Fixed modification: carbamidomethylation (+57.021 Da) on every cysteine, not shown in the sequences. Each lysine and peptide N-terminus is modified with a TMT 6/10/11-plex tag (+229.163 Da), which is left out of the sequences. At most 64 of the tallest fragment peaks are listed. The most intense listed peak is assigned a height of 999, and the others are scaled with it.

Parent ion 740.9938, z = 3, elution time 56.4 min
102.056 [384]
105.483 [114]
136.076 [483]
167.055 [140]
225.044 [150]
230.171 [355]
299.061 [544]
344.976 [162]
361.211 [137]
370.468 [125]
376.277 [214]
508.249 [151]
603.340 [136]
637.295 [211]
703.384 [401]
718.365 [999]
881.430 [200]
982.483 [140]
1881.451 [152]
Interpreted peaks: y4 (508.25), y5 +E (637.30), b1 +M (361.21), b3 +LE (603.34), b4 +D (718.37), b5 +Y (881.43), immonium E (102.06), immonium Y (136.08), cleaved tag (230.17)
Peptide call: MLEDYEEVSSGDEGEFR, fairly high, 90%
PTMs: only the fixed ones | Mass error: -6.1 ppm | Bond coverage: 6 of 16 | Protein match: Cullin-9 isoform X1 (cul9, A0AC58H3W0) | Protein positions: 441-457 | Species: Danio rerio | Precursor neutral mass: 2219.960 Da | Order taken from the database: L2-E3, E6-D12, G14-R17

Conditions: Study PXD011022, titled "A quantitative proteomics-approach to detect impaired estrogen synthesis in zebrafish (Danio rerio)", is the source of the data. The analysed material came from Danio rerio. Protein cleavage by trypsin. Spectra from Q Exactive.